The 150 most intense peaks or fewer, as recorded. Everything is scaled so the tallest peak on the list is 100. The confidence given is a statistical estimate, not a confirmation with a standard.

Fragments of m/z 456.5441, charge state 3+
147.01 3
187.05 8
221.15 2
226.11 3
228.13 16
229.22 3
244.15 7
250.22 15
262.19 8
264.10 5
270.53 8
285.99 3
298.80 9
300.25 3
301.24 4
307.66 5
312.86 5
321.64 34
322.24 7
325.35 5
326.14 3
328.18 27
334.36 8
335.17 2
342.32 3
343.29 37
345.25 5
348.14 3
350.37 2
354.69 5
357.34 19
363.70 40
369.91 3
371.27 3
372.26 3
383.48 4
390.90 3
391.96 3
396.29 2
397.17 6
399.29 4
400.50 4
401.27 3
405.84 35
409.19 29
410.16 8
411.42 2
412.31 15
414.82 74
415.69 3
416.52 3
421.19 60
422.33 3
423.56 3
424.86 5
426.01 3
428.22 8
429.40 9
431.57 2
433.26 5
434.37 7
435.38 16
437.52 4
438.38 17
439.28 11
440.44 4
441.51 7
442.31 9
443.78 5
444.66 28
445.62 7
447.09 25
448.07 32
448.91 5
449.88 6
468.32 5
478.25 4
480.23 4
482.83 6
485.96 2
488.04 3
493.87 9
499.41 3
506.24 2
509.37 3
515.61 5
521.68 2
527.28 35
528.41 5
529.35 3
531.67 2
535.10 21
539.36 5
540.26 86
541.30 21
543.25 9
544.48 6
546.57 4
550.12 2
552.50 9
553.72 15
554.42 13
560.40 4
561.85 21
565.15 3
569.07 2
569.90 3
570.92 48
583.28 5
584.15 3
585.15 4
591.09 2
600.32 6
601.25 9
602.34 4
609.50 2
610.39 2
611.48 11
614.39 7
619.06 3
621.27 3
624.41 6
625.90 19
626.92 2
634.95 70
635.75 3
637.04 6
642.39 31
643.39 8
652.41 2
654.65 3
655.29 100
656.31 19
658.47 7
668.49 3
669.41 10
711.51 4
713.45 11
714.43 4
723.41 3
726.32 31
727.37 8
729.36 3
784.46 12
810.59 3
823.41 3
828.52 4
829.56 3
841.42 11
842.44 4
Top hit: VKEGIDADMM[Oxidation]DK (98%)
Modified residues: oxidation on M10; Elemental formula: C55H94N14O22S2; Theoretical neutral mass: 1366.6109 Da; Share of listed intensity explained: 55%; Neutral mass: 1366.610 Da; Stretches of unproven order: E3-I5
Fragment matches: 228.13 (b2+); 262.19 (y2+); 321.64 (b6++); 328.18 (y5++); 357.34 (b3+ or b7++); 363.70 (y6++); 405.84 (b8-H2O++); 409.19 (y3+); 410.16 (y3+ isotope); 412.31 (y7-H2O++); 414.82 (b8++); 421.19 (y7++); 527.28 (b5+); 528.41 (b5+ isotope); 540.26 (y4+); 541.30 (y4+ isotope); 553.72 (b10++); 570.92 (y10++); 611.48 (b11++); 634.95 (y11++); 642.39 (b6+); 643.39 (b6+ isotope); 655.29 (y5+); 656.31 (y5+ isotope); 713.45 (b7+); 714.43 (b7+ isotope); 726.32 (y6+); 727.37 (y6+ isotope); 828.52 (b8+); 841.42 (y7+); 842.44 (y7+ isotope)

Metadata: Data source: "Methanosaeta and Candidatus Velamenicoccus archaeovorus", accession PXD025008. Recorded for this sample: run type: fraction series; organism: Methanosaeta and Candidatus Velamenicoccus archaeovorus (enrichment culture); material: cells; medium: methanogenic medium with limonene as carbon source; fraction: gel slice 10. The peptides come from proteins digested with trypsin. Fragmentation: CID; instrument: LTQ Orbitrap Velos. Fragment masses are of low resolution, good to about 0.5 m/z.